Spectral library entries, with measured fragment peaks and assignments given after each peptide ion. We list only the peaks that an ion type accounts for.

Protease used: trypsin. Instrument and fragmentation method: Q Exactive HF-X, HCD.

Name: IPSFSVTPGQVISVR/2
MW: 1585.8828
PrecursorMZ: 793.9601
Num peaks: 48
101.07 2 imm(Q)
120.08 9 imm(F)
157.10 3 internal-PS-CO
167.08 4 internal-PS-H2O
173.13 3 internal-VT-CO
175.12 8 y1
183.15 16 a2
185.09 10 internal-PS
185.17 5 internal-VI-CO
201.13 5 internal-VT
207.12 2 internal-SF-CO
211.15 15 b2
213.16 3 internal-VI
228.14 3 internal-QV
235.11 4 internal-SF
280.17 4 b3-H2O
298.18 12 b3
314.15 13 internal-PSF-H2O
332.16 11 internal-PSF
361.22 8 y3
417.26 7 a4
419.20 11 internal-PSFS
427.24 4 b4-H2O
428.26 3 y8^2
435.23 2 internal-FSVT
445.25 7 b4
474.31 3 y4
478.79 2 y9^2
514.27 3 b5-H2O
518.26 9 internal-PSFSV
532.29 6 b5
573.38 3 y5
603.36 4 a6
613.34 8 b6-H2O
619.31 9 internal-PSFSVT
631.35 6 b6
679.89 2 y13-H2O^2
714.39 6 b7-H2O
732.40 9 b7
737.42 24 y14^2
758.46 6 y7
855.52 100 y8
956.57 64 y9
1055.64 21 y10
1142.67 33 y11
1289.74 11 y12
1376.77 24 y13
1473.84 3 y14
How sure: almost certain

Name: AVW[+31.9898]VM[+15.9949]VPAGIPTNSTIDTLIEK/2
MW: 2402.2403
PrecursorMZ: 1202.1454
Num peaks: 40
147.11 6 y1
171.12 6 b2
219.12 6 internal-VM[+15.9949]-CO
226.12 4 internal-PAG
247.11 14 internal-VM[+15.9949]
258.15 6 y2-H2O
276.16 6 y2
290.16 6 internal-VW[+31.9898]-CO
318.15 20 internal-VW[+31.9898]
339.21 9 internal-PAGI
346.18 7 internal-VM[+15.9949]V
389.19 56 b3
389.24 7 y3
417.22 14 internal-VW[+31.9898]V
460.26 8 a4
465.19 26 internal-W[+31.9898]VM[+15.9949]
488.26 36 b4
564.26 18 internal-VW[+31.9898]VM[+15.9949]
571.30 11 b5-CH4SO
603.38 6 y5
607.30 15 a5
635.29 76 b5
670.36 24 b6-CH4SO
706.37 23 a6
718.41 9 y6
734.36 43 b6
835.47 10 y16^2
902.46 6 b8
959.46 9 b9
1008.56 6 b10-CH4SO
1019.58 5 y9
1072.56 20 b10
1313.70 4 y12-H2O
1331.72 97 y12
1427.77 18 y13-NH3
1444.82 6 y13
1501.84 11 y14
1651.91 5 y16-H2O
1669.92 100 y16
1769.00 6 y17
How sure: highly likely

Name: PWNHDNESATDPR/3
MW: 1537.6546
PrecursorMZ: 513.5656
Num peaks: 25
102.06 16 imm(E)
110.07 15 imm(H)
159.09 2 imm(W)
175.12 11 y1
255.15 4 y2-NH3
256.15 3 a2
266.13 4 b2-H2O
272.18 100 y2
284.14 6 b2
325.64 4 b5^2
374.15 2 b6-NH3^2
382.66 6 b6^2
447.19 8 b7^2
481.70 7 b8-H2O^2
482.19 4 b8-NH3^2
490.70 7 b8^2
526.22 2 b9^2
559.29 2 y5
567.74 3 b10-H2O^2
625.26 1 b11-H2O^2
634.26 2 b11^2
646.32 4 y6
764.32 2 b6
893.36 3 b7
980.40 2 b8
How sure: almost certain